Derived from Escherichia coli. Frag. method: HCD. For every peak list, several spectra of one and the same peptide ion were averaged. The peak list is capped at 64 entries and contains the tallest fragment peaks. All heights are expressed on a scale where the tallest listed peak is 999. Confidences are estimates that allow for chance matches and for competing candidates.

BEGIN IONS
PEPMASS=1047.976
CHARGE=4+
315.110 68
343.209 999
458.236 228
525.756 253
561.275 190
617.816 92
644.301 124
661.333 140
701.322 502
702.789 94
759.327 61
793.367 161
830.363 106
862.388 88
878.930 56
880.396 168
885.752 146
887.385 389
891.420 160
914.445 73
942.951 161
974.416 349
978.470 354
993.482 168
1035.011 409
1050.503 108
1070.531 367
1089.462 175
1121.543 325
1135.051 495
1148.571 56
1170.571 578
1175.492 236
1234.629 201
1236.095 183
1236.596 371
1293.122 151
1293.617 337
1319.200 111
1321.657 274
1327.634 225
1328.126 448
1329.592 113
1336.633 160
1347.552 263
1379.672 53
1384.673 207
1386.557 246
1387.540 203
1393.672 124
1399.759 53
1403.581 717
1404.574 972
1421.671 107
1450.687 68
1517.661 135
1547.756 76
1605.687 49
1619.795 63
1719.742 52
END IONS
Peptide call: RFDTAAMSIGALSPEAHEALAEAMNSIGGN(deam)SNSGEGGEDPAR [moderate]; alternatively RFDTAAMSIGALSPEAHEALAEAMNSIGGNSN(deam)SGEGGEDPAR [very weak]
The site of the modification is ambiguous.
Protein match: Glutamate synthase [NADPH] large chain (gltB, P09831)
Location: 857-898
Species: Escherichia coli
Peak labels under the best match:
mz,ion
343.21,y3
458.24,y4
525.76,b10^2
561.28,b11^2
617.82,b12^2
644.30,y6
661.33,b13^2
701.32,y7
702.79,y15^2
759.33,y16^2
793.37,b7
830.36,y8
880.40,b8
887.39,y9
891.42,b26^3
942.95,b18^2
974.42,y10
978.47,b19^2
993.48,b9
1035.01,b20^2
1050.50,b10
1070.53,b21^2
1121.54,b11
1135.05,b22^2
1170.57,b23^2
1175.49,y12
1234.63,b12
1236.10,b24^2
1236.60,b24^2+i
1293.12,b25^2
1293.62,b25^2+i
1321.66,b13
1327.63,b26-H2O^2
1328.13,b26-NH3^2
1336.63,b26^2
1347.55,y14
1386.56,y15-H2O
1387.54,y15-NH3
1404.57,y15
1421.67,b28^2
1517.66,y16
1547.76,b15